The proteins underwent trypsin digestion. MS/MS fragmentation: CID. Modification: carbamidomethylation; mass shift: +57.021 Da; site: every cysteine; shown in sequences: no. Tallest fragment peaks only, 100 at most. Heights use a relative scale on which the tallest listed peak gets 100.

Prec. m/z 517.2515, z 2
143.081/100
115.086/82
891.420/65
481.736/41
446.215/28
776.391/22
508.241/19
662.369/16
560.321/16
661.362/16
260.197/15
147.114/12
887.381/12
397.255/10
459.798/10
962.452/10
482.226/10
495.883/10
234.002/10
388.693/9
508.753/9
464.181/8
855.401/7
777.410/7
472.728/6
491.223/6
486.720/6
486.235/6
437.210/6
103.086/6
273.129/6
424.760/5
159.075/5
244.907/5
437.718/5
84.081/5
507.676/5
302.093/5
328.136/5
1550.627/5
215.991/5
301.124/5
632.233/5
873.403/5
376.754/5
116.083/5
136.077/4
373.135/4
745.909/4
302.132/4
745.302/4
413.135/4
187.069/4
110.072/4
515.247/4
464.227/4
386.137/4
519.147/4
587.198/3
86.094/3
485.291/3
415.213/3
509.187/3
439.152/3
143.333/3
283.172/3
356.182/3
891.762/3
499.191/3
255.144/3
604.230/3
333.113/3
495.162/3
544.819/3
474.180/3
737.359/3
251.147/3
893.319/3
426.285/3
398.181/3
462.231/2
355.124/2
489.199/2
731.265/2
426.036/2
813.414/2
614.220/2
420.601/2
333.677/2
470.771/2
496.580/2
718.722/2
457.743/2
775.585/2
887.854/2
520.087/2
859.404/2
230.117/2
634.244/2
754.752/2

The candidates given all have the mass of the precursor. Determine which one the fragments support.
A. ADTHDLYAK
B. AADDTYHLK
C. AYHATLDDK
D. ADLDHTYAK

The answer is B, AADDTYHLK. The matched b and y ions number 5 for A, 15 for B, 4 for C and 5 for D.

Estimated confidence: near certain
Marked peaks:
Imm-K-NH3: 84.081
Imm-L/I: 86.094
Imm-H: 110.072
a2: 115.086
Imm-Y: 136.077
b2: 143.081
y1: 147.114
internal AD-CO: 159.075
internal AD: 187.069
a3: 230.117
y2: 260.197
b4-H2O: 355.124
b4: 373.135
y6++: 388.693
y3: 397.255
y7-H2O++: 437.210
y7++: 446.215
y8-H2O++: 472.728
b5: 474.180
y8++: 481.736
p-H2O++: 508.241
y4: 560.321
y5: 661.362
y6: 776.391
y7-H2O: 873.403
b8: 887.381
y7: 891.420
y8: 962.452